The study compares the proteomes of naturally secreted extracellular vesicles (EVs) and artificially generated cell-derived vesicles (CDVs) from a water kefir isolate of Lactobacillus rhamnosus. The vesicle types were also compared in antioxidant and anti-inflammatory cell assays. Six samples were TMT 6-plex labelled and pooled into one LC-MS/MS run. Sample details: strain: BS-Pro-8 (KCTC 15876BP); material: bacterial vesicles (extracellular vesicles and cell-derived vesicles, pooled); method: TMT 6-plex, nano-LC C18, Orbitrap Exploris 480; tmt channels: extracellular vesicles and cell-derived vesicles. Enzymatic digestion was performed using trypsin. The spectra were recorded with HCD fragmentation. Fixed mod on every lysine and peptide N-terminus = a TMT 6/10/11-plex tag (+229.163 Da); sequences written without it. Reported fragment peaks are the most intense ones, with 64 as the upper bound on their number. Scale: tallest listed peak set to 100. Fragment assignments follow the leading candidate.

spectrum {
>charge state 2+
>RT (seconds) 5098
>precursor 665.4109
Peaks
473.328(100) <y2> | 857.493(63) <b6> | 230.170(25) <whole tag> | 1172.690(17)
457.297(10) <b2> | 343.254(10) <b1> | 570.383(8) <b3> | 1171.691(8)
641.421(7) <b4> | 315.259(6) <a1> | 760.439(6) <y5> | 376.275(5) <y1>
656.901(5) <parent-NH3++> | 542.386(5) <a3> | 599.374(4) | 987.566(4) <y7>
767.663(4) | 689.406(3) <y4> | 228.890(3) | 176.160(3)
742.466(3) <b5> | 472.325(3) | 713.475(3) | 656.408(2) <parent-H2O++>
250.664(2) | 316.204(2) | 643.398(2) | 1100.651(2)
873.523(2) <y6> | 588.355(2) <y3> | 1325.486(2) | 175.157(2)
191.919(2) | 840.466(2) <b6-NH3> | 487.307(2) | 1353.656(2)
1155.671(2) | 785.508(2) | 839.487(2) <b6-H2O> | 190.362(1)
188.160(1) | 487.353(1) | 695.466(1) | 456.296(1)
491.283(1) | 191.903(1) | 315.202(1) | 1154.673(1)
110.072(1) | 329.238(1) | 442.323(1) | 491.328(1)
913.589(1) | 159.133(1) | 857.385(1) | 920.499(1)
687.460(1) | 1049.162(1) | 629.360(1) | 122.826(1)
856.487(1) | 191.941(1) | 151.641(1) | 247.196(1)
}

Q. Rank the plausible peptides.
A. LNLATDPK [high]

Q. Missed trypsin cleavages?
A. The peptide contains none.